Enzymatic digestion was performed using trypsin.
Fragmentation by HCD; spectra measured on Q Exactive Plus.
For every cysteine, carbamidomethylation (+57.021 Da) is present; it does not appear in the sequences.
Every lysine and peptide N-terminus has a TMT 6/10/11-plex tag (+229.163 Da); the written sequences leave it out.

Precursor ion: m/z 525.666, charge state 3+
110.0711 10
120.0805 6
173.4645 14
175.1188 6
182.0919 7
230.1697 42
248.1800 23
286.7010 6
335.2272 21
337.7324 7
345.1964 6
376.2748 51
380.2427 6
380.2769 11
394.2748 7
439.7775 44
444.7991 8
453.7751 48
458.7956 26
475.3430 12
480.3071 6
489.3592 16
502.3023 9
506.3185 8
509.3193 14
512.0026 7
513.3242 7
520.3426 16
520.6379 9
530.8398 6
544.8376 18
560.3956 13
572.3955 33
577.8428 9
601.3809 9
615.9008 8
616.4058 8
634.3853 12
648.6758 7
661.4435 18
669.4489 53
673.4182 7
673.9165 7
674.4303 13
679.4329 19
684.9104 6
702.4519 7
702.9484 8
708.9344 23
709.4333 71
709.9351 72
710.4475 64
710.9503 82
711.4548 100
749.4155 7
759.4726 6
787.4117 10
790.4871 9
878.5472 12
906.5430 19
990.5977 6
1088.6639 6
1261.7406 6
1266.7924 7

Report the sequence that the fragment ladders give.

For the precursor at m/z 525.666 in charge state 3+, the neutral mass is 1573.976 Da.

With water plus a proton (19.018) as the starting point, the y ladder from the C-terminus reads:
y1 376.2748: +357.2570 = K(+229.16)
y2 475.3430: +99.0682 = V
y3 572.3955: +97.0525 = P
y4 669.4489: +97.0534 = P
Between the last y ion and the whole peptide (MH+): 905.53 = an unresolved gap

The b series goes from the N-terminus, and its starting value is a proton (1.007):
b1 345.1964: +344.1891 = D with the terminal +229.16
b2 702.4519: +357.2555 = K(+229.16)
b3 759.4726: +57.0207 = G
b4 906.5430: +147.0704 = F

Answer: the peptide is DKGFPPVK, with calculated mass 1573.980 Da.

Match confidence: 0.99
Fragment matches:
120.0805,F immonium
230.1697,whole tag
286.7010,y3(2+)
335.2272,y4(2+)
345.1964,b1
376.2748,y1
380.2427,b3(2+)
453.7751,b4(2+)
475.3430,y2
502.3023,b5(2+)
572.3955,y3
615.9008,y7(2+)
616.4058,y7(2+) isotope
669.4489,y4
702.4519,b2
759.4726,b3
878.5472,a4
906.5430,b4